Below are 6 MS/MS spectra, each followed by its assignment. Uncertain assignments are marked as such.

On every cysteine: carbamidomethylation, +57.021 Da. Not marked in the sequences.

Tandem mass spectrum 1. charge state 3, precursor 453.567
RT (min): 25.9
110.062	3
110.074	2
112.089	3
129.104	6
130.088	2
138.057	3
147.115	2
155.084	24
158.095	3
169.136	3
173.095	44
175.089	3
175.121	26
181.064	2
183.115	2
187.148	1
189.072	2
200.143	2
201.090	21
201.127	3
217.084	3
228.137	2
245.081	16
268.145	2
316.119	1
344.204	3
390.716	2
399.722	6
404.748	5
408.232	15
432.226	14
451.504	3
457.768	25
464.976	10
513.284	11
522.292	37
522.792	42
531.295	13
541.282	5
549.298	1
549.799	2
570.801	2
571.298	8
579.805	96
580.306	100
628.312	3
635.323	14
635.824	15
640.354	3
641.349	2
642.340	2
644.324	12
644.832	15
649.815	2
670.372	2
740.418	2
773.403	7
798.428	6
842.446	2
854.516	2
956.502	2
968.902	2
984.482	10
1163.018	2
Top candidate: AEDEVQREKIAA
How sure: 90%
Modifications: none
Cleavages seen: 7 of 11
Neutral mass: 1357.679 Da
Fragment matches: 173.095 is a2, 201.090 is b2, 316.119 is b3, 344.204 is y6^2, 399.722 is y7-NH3^2, 408.232 is y7^2, 457.768 is y8^2, 513.284 is y9-H2O^2, 522.292 is y9^2, 522.792 is y9^2 M+1, 570.801 is y10-H2O^2, 571.298 is y10-NH3^2, 579.805 is y10^2, 580.306 is y10^2 M+1, 635.323 is b11^2, 635.824 is y11-NH3^2, 644.324 is y11^2, 670.372 is y6-NH3, 798.428 is y7-NH3

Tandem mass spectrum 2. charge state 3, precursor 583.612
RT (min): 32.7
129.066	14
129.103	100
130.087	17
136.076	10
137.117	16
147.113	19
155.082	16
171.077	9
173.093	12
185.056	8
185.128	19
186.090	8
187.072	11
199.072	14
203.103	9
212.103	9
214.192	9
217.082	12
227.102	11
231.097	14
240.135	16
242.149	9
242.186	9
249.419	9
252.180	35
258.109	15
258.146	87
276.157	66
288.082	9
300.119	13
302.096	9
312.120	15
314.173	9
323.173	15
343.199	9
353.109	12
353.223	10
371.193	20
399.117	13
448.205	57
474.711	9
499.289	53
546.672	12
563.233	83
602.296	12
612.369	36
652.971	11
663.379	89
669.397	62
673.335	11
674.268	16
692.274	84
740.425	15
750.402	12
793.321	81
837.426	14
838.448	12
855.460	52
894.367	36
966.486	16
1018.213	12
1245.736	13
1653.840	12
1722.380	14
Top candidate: KLEGALGADTTEDGDEK
How sure: 99%
Modifications: none
Cleavages seen: 12 of 16
Neutral mass: 1747.814 Da
Fragment matches: 129.066 is GA internal, 129.103 is y1-H2O, 130.087 is y1-NH3, 147.113 is y1, 185.128 is AL internal, 187.072 is EG internal, 199.072 is DT-H2O internal, 203.103 is TT internal, 214.192 is a2, 217.082 is DT internal, 231.097 is TE internal, 242.149 is GAL internal, 242.186 is b2, 258.109 is EGA internal, 258.146 is y2-H2O, 276.157 is y2, 288.082 is DGD internal, 353.223 is b3-H2O, 371.193 is LEGA internal, 448.205 is y4, 499.289 is b5, 563.233 is y5, 612.369 is b6, 669.397 is b7, 674.268 is y6-H2O, 692.274 is y6, 740.425 is b8, 793.321 is y7, 855.460 is b9, 894.367 is y8

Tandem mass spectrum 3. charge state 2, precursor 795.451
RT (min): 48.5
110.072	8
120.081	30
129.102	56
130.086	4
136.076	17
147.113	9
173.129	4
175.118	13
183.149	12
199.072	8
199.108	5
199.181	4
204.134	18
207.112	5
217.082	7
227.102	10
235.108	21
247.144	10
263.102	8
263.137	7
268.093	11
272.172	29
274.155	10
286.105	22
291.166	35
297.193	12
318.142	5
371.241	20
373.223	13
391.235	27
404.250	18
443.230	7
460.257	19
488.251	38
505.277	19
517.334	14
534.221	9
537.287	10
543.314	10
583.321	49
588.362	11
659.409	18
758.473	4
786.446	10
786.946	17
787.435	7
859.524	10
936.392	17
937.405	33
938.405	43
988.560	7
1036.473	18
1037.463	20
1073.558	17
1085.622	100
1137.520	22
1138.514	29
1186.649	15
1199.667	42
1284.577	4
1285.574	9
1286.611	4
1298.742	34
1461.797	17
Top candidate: KYVNPETVAALLSGK
How sure: 99%
Modifications: none
Cleavages seen: 13 of 14
Neutral mass: 1588.887 Da
Fragment matches: 129.102 is y1-H2O, 130.086 is y1-NH3, 136.076 is Y immonium, 147.113 is y1, 199.108 is PE-CO internal, 204.134 is y2, 227.102 is PE internal, 263.137 is YV internal, 274.155 is b2-H2O, 291.166 is y3, 373.223 is b3-H2O, 391.235 is b3, 404.250 is y4, 488.251 is b4-NH3, 505.277 is b4, 517.334 is y5, 537.287 is b10^2, 543.314 is y11^2, 659.409 is y7, 758.473 is y8, 786.446 is precursor-H2O^2, 786.946 is precursor-H2O^2 M+1, 859.524 is y9, 988.560 is y10, 1073.558 is b10, 1085.622 is y11, 1186.649 is b11, 1199.667 is y12, 1298.742 is y13, 1461.797 is y14

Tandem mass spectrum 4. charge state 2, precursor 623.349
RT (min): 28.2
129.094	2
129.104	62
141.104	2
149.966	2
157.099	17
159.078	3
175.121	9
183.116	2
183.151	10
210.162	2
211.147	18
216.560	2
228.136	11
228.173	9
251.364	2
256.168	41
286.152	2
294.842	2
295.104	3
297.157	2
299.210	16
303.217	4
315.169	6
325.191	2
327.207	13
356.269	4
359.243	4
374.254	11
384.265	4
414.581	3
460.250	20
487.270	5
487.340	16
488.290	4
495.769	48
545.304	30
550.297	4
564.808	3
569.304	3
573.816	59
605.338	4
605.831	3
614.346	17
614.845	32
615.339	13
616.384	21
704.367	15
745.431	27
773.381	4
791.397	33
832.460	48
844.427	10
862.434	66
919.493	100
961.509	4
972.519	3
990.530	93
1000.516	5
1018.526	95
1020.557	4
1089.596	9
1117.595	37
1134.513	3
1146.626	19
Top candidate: unidentified
Neutral mass: 1244.683 Da

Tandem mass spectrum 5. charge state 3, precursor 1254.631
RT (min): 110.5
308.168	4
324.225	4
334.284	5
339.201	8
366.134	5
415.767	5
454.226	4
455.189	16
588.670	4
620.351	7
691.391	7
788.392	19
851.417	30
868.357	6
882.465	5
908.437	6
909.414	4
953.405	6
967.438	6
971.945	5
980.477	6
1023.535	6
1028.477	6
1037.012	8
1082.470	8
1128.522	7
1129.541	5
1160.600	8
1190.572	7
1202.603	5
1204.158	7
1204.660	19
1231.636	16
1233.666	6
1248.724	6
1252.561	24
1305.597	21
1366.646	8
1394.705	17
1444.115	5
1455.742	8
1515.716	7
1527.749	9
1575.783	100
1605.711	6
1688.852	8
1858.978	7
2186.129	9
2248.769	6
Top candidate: GHLQIAACPNQDPLQGTTGLIPLLGIDVWEHAYY as its M+1 isotope
How sure: 90%
Modifications: only the fixed ones
Cleavages seen: 15 of 33
Neutral mass: 3760.871 Da (M+1 peak)
Fragment matches: 308.168 is b3, 339.201 is PLQ internal, 454.226 is QDPL internal, 455.189 is PNQD internal, 620.351 is b6, 691.391 is b7, 788.392 is y13^2, 851.417 is b8, 868.357 is y6, 967.438 is y7, 971.945 is b19-NH3^2, 980.477 is b19^2, 1037.012 is b20^2, 1082.470 is y8, 1190.572 is b11, 1252.561 is y10, 1305.597 is b12, 1455.742 is y26^2, 1515.716 is b14, 1575.783 is y13, 1688.852 is y14, 1858.978 is y16, 2186.129 is b21

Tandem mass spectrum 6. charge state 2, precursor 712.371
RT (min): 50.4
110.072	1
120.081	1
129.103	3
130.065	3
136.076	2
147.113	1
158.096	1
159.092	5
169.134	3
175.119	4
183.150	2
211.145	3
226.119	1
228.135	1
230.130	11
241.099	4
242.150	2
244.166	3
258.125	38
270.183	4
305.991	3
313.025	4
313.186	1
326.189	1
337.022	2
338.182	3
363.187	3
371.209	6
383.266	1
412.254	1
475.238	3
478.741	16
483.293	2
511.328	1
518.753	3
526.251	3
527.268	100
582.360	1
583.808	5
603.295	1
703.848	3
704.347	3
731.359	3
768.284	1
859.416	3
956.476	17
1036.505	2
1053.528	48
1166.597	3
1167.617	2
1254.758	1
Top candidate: WALPPQQQHYR
How sure: 99%
Modifications: none
Cleavages seen: 9 of 10
Neutral mass: 1422.727 Da
Fragment matches: 110.072 is H immonium, 136.076 is Y immonium, 159.092 is W immonium, 175.119 is y1, 183.150 is LP-CO internal, 211.145 is LP internal, 226.119 is PQ internal, 230.130 is a2, 258.125 is b2, 338.182 is y2, 371.209 is b3, 475.238 is y3, 478.741 is y7^2, 518.753 is y8-NH3^2, 527.268 is y8^2, 583.808 is y9^2, 603.295 is y4, 703.848 is precursor-NH3^2, 704.347 is precursor-NH3^2 M+1, 731.359 is y5, 859.416 is y6, 956.476 is y7, 1036.505 is y8-NH3, 1053.528 is y8, 1166.597 is y9

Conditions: Biological source: Homo sapiens. How were the ions fragmented? By HCD.